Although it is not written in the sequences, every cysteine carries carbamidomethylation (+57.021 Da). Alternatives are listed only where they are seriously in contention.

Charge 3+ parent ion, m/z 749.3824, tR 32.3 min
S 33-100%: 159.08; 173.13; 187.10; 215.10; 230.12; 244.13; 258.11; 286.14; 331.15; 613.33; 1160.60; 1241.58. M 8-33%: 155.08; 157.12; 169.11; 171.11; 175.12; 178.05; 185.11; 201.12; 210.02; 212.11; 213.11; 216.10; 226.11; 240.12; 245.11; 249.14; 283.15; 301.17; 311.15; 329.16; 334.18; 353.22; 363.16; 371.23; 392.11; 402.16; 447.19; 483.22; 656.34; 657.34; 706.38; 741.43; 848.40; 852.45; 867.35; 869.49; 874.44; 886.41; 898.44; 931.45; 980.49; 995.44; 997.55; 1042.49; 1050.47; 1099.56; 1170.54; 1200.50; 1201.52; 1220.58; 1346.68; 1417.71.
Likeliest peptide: ASQDVGTAVAWYQQKPGQSPK
Probability: 90%
PTMs: none; Theoretical neutral mass: 2245.1127 Da; Precursor mass error: +5.6 ppm; Intensity explained: 18%; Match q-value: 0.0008; Order not fixed by the main ion series: A1-Q3, V5-V9, P16-K21
Fragment ions: {"402.16": "b4", "483.22": "b5-H2O", "613.33": "y6", "741.43": "y7", "852.45": "y8-NH3", "869.49": "y8", "980.49": "y18(2+)", "997.55": "y9", "1160.60": "y10", "1346.68": "y11", "1417.71": "y12"}

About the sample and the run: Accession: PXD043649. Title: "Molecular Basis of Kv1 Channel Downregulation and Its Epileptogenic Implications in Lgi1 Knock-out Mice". Sample origin: Mus musculus. Sample conditions: extract: anti-Kv1.2 immunoprecipitate (CHAPS-solubilised). Proteolytic enzyme: trypsin. Instrument for these spectra: Q Exactive.